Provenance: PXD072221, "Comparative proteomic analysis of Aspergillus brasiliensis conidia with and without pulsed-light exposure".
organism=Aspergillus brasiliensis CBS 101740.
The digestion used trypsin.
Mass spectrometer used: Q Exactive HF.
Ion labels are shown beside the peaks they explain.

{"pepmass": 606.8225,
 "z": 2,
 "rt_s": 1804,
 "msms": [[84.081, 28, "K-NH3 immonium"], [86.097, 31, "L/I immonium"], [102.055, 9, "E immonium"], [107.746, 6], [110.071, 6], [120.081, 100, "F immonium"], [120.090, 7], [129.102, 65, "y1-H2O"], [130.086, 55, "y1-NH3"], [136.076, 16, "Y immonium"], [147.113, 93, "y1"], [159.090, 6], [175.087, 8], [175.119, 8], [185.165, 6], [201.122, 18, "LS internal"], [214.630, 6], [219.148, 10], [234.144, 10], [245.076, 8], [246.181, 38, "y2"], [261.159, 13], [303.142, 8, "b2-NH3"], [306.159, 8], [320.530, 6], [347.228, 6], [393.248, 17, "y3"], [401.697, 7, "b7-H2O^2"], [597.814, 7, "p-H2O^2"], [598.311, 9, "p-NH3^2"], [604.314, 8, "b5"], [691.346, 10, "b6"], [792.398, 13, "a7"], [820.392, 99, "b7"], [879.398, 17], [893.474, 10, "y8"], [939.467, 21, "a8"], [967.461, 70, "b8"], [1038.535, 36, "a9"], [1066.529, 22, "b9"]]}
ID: YRGNLSEFVK
Confidence: 99%
Other possibilities: none
Molecular formula: C55H85N15O16
Monoisotopic mass: 1211.6299 Da
Intensity explained: 86%
Bonds covered: 6 of 9
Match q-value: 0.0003
Protein match: ABC transporter domain-containing protein (ASPBRDRAFT_29354, A0A1L9UKX1)
Taxon: Aspergillus brasiliensis
Order taken from the database: Y1-R2, G3-L5